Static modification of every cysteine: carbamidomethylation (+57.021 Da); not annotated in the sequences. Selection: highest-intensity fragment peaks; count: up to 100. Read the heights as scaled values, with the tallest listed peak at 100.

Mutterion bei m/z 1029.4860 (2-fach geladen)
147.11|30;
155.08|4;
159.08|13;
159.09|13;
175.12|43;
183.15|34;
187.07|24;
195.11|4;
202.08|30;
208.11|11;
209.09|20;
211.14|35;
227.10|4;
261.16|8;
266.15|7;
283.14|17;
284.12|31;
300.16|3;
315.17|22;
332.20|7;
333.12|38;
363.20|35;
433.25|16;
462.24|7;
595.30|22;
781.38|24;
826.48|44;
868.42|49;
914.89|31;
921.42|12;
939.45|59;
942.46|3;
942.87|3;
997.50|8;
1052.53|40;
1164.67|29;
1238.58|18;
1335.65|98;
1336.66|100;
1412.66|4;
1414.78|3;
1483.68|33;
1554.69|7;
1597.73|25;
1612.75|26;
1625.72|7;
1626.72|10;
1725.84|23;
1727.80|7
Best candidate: NSMLEAFEREFEAATNAK
Match confidence: very strong, 99%
Mods: none
Formula: C88H136N24O31S
Precursor mass error: +2.4 ppm
Backbone bonds with an ion: 9 of 17
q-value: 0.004
Measured neutral mass: 2056.957 Da
Order taken from the database: N1-S2, E5-A6, F7-E12, N16-A17
Peak assignments: 333.12 -> b3; 1483.68 -> b12; 147.11 -> y1; 202.08 -> b2; 1612.75 -> y14; 1597.73 -> a14; 1725.84 -> y15; 315.17 -> y3-NH3; 433.25 -> y4; 1626.72 -> b14+i; 332.20 -> y3; 1554.69 -> b13; 1625.72 -> b14; 1412.66 -> y12

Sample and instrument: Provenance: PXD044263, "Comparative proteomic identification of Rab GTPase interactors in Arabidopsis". This sample is of Arabidopsis thaliana origin. Recorded for this sample: strain: Col-0; material: roots; treatment: naphthyl acetic acid; dose: 5 µM; time: 3 days after treatment (17 days growth); medium: 0.3x Murashige and Skoog, 1% sucrose, liquid; extract: anti-GFP co-immunoprecipitation of crosslinked microsomes. Proteins were proteolysed with trypsin. The instrument in this experiment was Q Exactive.